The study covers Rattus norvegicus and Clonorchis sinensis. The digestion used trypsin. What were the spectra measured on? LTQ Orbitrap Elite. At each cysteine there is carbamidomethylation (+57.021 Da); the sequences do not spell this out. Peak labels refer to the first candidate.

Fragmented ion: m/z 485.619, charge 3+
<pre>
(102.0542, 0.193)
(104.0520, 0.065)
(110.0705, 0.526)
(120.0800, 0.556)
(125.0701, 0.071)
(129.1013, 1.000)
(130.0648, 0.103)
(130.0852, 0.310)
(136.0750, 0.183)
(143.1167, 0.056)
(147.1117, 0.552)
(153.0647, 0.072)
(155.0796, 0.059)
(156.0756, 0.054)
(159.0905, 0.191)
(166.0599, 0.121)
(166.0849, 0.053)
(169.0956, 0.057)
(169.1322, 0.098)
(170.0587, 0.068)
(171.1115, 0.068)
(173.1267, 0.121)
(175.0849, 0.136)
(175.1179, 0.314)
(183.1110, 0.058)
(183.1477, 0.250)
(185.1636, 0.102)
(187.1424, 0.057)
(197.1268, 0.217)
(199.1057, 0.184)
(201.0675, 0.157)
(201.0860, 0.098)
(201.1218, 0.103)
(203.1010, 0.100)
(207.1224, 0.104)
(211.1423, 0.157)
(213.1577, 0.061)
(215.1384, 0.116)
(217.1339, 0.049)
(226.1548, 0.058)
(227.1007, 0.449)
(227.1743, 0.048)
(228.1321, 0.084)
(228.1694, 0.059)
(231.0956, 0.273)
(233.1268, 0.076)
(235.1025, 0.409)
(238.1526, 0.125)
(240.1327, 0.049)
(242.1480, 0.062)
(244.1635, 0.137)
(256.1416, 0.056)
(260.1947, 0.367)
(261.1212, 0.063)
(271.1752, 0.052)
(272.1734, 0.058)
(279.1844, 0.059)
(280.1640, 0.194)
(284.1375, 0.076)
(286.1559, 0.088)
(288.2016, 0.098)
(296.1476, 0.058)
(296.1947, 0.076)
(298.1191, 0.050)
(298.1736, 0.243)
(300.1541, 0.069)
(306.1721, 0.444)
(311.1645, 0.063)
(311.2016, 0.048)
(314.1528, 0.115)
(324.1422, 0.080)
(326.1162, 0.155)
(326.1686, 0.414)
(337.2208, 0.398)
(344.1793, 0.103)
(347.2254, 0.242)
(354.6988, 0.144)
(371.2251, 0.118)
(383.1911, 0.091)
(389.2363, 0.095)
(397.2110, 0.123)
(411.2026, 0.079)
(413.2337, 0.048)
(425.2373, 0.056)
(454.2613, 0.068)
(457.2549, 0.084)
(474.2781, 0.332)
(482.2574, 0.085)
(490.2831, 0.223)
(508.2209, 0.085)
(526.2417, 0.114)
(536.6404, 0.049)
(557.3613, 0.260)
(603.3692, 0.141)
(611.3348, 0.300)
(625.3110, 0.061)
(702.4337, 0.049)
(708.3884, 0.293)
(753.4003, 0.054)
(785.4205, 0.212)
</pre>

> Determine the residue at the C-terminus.
Lysine, K.

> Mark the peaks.
102.0542 is immonium E; 129.1013 is y1-H2O; 130.0852 is y1-NH3; 147.1117 is y1; 211.1423 is b2-NH3; 228.1694 is b2; 260.1947 is y2; 371.2251 is y3-H2O; 389.2363 is y3; 454.2613 is b4; 474.2781 is b9-H2O++; 490.2831 is y4; 603.3692 is y5; 702.4337 is y6

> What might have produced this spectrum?
VKPEVAEVITELK, 0.99